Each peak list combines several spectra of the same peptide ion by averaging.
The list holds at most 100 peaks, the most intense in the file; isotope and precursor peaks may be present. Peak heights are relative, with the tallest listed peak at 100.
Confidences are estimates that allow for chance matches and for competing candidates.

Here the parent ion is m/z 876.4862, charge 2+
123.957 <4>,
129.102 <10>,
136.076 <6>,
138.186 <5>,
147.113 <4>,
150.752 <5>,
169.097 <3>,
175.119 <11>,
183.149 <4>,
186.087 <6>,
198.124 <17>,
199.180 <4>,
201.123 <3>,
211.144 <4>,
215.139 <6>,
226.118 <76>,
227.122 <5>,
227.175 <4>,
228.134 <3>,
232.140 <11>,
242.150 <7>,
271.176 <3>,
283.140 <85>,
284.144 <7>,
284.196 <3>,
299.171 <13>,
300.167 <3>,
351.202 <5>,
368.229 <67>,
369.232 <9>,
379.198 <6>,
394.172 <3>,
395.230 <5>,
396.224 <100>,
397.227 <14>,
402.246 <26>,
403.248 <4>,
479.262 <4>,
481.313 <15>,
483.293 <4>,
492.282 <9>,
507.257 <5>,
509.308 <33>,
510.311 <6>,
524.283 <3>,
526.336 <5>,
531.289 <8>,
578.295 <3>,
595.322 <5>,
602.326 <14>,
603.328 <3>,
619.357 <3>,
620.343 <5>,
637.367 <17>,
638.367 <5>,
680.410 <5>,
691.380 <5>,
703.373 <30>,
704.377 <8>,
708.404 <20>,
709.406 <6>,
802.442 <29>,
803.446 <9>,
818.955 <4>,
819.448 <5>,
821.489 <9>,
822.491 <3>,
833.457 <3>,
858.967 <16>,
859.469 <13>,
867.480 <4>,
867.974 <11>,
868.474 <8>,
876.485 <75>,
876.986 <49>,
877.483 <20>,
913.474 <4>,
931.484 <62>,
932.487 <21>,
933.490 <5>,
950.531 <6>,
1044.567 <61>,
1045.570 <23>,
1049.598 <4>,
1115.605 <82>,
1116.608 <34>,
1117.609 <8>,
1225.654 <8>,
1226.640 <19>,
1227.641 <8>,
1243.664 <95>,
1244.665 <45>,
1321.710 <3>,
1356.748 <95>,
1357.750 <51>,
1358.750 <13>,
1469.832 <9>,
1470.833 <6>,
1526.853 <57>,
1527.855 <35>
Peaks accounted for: 175.119 = y1+ +R, 232.140 = y2+ +G, 402.246 = y4+ +GI, 531.289 = y5+ +E, 602.326 = y6+ +A, 703.373 = y7+ +T, 802.442 = y8+ +V, 931.484 = y9+ +E, 1044.567 = y10+ +I, 1115.605 = y11+ +A, 1243.664 = y12+ +Q, 1356.748 = y13+ +I, 1469.832 = y14+ +I, 1526.853 = y15+ +G, 226.118 = b2+ +PQ, 283.140 = b3+ +G, 396.224 = b4+ +I, 509.308 = b5+ +I, 637.367 = b6+ +Q, 708.404 = b7+ +A, 821.489 = b8+ +I, 950.531 = b9+ +E, 1049.598 = b10+ +V, 913.474 = y9-H2O+, 1225.654 = y12-H2O+, 1226.640 = y12-NH3+, 818.955 = y16-H2O++, 379.198 = b4-NH3+, 492.282 = b5-NH3+, 619.357 = b6-H2O+, 620.343 = b6-NH3+, 691.380 = b7-NH3+, 198.124 = a2+, 368.229 = a4+, 481.313 = a5+, 680.410 = a7+, 867.480 = precursor-H2O++, 867.974 = precursor-NH3++, 876.485 = precursor++, 186.087 = int QG, 199.180 = int II-CO, 201.123 = int VT, 227.175 = int II, 228.134 = int GIG, 242.150 = int IQ, 284.196 = int GII, 299.171 = int QGI, 227.122 = b2+ M+1, 284.144 = b3+ M+1, 369.232 = a4+ M+1, 397.227 = b4+ M+1, 403.248 = y4+ M+1, 510.311 = b5+ M+1, 603.328 = y6+ M+1, 638.367 = b6+ M+1, 704.377 = y7+ M+1, 709.406 = b7+ M+1, 803.446 = y8+ M+1, 819.448 = y16-H2O++ M+1, 822.491 = b8+ M+1, 868.474 = precursor-NH3++ M+1, 876.986 = precursor++ M+1, 877.483 = precursor++ M+2, 932.487 = y9+ M+1, 933.490 = y9+ M+2, 1045.570 = y10+ M+1, 1116.608 = y11+ M+1, 1117.609 = y11+ M+2, 1227.641 = y12-NH3+ M+1, 1244.665 = y12+ M+1, 1357.750 = y13+ M+1, 1358.750 = y13+ M+2, 1470.833 = y14+ M+1, 1527.855 = y15+ M+1
Sequence: PQGIIQAIEVTAEGIGR [confident]
Chemical formula: C76H130N22O25
Calculated monoisotopic mass: 1750.9577 Da
Matched intensity: 93%
Bonds covered: 14 of 16
Source protein: Alkyl hydroperoxide reductase C (ahpC, P0AE08)
Species: Escherichia coli
Residues the ladder does not order: P1-Q2, G14-I15

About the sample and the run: organism=Escherichia coli. Spectra were acquired by HCD fragmentation.